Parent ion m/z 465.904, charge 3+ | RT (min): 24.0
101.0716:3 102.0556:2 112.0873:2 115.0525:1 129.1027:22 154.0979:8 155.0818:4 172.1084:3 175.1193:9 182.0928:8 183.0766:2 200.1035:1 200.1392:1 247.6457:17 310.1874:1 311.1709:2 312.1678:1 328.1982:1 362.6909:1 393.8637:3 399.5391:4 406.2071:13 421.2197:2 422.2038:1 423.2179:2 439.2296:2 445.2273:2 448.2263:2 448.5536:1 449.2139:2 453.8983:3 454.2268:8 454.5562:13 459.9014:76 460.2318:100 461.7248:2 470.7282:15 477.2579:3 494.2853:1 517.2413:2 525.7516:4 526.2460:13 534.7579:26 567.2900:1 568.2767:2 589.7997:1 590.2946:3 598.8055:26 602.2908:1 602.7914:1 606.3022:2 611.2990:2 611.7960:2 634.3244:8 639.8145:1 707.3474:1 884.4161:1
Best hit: QAKQESTEYRR (prob. 0.99)
Modified residues: none; Theoretical neutral mass: 1394.6902 Da; Share of listed intensity explained: 83%; Cleavages seen: 9 of 10; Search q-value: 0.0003; Source protein: Vimentin (VIM, P08670); Organism: Homo sapiens; Measured neutral mass: 1394.690 Da; Order taken from the database: Y9-R10
Labelled peaks:
101.0716 3 a1
102.0556 2 imm E
112.0873 2 imm R-NH3
115.0525 1 unknown
129.1027 22 unknown
154.0979 8 unknown
155.0818 4 unknown
172.1084 3 a2
175.1193 9 y1
182.0928 8 b2-H2O
183.0766 2 b2-NH3
200.1035 1 b2
200.1392 1 int AK
247.6457 17 y3²⁺
310.1874 1 b3-H2O
311.1709 2 b3-NH3
312.1678 1 y4²⁺
328.1982 1 b3
362.6909 1 y5²⁺
393.8637 3 unknown
399.5391 4 y9³⁺
406.2071 13 y6²⁺
421.2197 2 unknown
422.2038 1 unknown
423.2179 2 y10³⁺
439.2296 2 b4-NH3
445.2273 2 unknown
448.2263 2 unknown
448.5536 1 unknown
449.2139 2 int EYR
453.8983 3 unknown
454.2268 8 unknown
454.5562 13 unknown
459.9014 76 p-H2O³⁺
460.2318 100 p-NH3³⁺
461.7248 2 y7-H2O²⁺
470.7282 15 y7²⁺
477.2579 3 y3-NH3
494.2853 1 y3
517.2413 2 unknown
525.7516 4 y8-H2O²⁺
526.2460 13 y8-NH3²⁺
534.7579 26 y8²⁺
567.2900 1 b5-H2O
568.2767 2 b5-NH3
589.7997 1 y9-H2O²⁺
590.2946 3 y9-NH3²⁺
598.8055 26 y9²⁺
602.2908 1 b10-H2O²⁺
602.7914 1 b10-H2O²⁺ iso1
606.3022 2 y4-NH3
611.2990 2 b10²⁺
611.7960 2 b10²⁺ iso1
634.3244 8 y10²⁺
639.8145 1 unknown
707.3474 1 y5-NH3
884.4161 1 b8-H2O

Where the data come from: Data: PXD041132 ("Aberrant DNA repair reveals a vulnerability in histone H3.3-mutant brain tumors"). The sample material stems from Homo sapiens. Total extracts run on SDS-PAGE; histone and SNAP-H3.3 bands excised, propionylated, trypsin digested, C8 StageTip cleaned; C18 nanoLC 50-min gradient, Q Exactive HF DDA top10. The sample: strain: U2OS; material: cells (histone gel bands from total extract). The protein sample was treated with trypsin for digestion. Fragment spectra were generated by HCD and measured on Q Exactive HF.